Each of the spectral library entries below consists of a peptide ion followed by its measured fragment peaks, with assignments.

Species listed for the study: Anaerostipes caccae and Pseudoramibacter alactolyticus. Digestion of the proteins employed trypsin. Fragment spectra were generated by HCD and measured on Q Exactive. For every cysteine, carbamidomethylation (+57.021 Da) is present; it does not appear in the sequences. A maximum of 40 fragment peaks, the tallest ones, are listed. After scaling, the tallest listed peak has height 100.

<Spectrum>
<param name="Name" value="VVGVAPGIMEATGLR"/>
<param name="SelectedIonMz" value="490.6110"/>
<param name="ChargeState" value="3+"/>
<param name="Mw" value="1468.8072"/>
<moz>102.055 104.053 113.060 119.082 120.081 123.081 129.102 143.118 147.113 155.081 157.097 158.093 169.086 171.113 171.149 175.119 187.145 199.144 240.171 256.167 261.090 268.165 275.207 327.203 327.238 345.227 355.235 426.268 446.270 517.310 522.777 580.344 594.350 628.337 646.353 693.429 717.403 777.392 947.486 1044.541</moz>
<height>23 82 13 21 43 20 70 30 17 32 24 12 27 12 65 37 13 30 13 28 19 20 14 25 12 28 14 24 50 90 27 16 14 17 100 15 18 80 23 22</height>
<ann>"immonium E" "immonium M" "" "" "" "" "int(VG-CO)" "int(VA-CO)" "" "int(PG)" "int(VG)" "y1-NH3" "" "int(VA)" "a2" "y1" "" "b2" "" "b3" "int(ME)" "int(VAP)" "" "int(VGVA)" "a4" "y3" "b4" "b5" "y4" "y5" "y10 2+" "b7" "" "y6-H2O" "y6" "b8" "" "y7" "y9" "y10"</ann>
</Spectrum>
Estimated confidence: secure, 99%

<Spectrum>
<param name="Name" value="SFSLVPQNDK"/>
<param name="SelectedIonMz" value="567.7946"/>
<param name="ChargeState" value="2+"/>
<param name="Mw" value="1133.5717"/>
<moz>84.045 84.081 86.097 87.056 101.072 102.055 104.053 110.072 115.087 120.081 129.103 130.087 136.076 143.118 147.113 157.134 159.091 171.113 173.128 175.119 186.126 201.123 207.113 226.119 235.108 235.144 258.162 286.154 292.130 304.130 322.140 376.182 417.214 429.246 455.188 601.295 629.297 700.365 875.425 900.484</moz>
<height>17 44 95 12 11 20 9 14 13 57 39 11 41 12 24 12 14 10 7 13 8 20 76 8 25 8 19 9 8 25 16 13 10 7 13 100 8 19 7 17</height>
<ann>"immonium Q-NH3" "immonium K-NH3" "immonium L/I" "immonium N" "immonium Q" "" "" "" "" "immonium F" "y1-H2O" "y1-NH3" "" "" "y1" "" "" "" "int(SL-CO)" "" "" "int(SL)" "a2" "int(PQ)" "b2" "" "" "" "" "b3-H2O" "b3" "y3" "b4-H2O" "" "int(PQND)" "y5" "" "y6" "" "y8"</ann>
</Spectrum>
Estimated confidence: secure, 99%